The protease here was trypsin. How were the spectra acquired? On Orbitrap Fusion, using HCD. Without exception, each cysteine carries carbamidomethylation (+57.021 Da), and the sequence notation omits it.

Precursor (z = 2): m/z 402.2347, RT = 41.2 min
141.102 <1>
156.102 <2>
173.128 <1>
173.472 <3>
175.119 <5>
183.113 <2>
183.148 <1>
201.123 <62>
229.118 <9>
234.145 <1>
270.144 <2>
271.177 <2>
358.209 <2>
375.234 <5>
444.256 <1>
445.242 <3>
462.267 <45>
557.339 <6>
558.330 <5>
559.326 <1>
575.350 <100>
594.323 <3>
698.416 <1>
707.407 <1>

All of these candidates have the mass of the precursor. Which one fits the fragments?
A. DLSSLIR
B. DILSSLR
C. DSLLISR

Candidate B. b and y ions that find a matching peak: 3 for A, 5 for B and 2 for C.

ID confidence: very strong, 99%
Explained peaks:
y1	175.12
y3	375.23
y4	462.27
y5	575.35
b2	229.12
y2-17	271.18
y3-17	358.21
y4-18	444.26
y4-17	445.24
y5-18	557.34
a2	201.12